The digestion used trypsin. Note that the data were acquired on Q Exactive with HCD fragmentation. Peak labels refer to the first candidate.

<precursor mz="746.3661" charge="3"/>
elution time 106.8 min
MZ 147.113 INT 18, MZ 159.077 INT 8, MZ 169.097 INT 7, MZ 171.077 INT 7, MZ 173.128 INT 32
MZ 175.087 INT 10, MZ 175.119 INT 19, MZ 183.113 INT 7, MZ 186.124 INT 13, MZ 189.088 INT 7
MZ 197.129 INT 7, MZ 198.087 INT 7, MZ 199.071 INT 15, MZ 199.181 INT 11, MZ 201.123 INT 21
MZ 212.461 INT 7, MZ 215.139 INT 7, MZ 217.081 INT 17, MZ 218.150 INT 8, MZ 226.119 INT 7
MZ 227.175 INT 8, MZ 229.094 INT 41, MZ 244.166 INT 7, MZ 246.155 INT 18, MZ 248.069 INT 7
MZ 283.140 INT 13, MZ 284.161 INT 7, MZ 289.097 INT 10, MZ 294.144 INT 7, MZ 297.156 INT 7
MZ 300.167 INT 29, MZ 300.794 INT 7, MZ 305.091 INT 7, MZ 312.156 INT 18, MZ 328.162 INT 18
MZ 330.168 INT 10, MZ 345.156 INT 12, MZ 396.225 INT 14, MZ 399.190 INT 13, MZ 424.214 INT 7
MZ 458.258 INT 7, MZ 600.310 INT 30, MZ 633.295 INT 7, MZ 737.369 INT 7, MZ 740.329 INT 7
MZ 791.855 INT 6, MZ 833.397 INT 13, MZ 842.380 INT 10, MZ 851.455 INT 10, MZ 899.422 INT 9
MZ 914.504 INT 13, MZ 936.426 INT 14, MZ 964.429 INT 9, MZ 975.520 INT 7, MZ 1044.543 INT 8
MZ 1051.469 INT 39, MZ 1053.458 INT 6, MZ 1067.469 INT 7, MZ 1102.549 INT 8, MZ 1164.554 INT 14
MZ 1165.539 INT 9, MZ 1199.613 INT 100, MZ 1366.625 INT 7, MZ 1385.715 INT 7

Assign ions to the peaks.
147.113,y1 +K
833.397,y7
964.429,y8 +M
1051.469,y9 +S
1164.554,y10 +I
1366.625,y11 +W[+15.9949]
791.855,y13++ +DT
842.380,y14++ +T
229.094,b3 +GGN
328.162,b4 +V
424.214,b5-NH3
300.167,a4
312.156,internal ITD-H2O
330.168,internal ITD

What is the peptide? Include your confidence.
GGNVLITDTW[+15.9949]ISMGQEDEKK
Estimated confidence: good
Next best: none found

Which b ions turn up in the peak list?
b3 and b4.

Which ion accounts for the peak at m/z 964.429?
The ion at m/z 964.429 is y8, corresponding to the last 8 residues (MGQEDEKK), charge 1+.

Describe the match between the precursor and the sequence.
We calculate m/z 746.3633, so the error is +3.7 ppm.

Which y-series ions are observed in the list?
y1, y7, y8, y9, y10, y11, y13 and y14.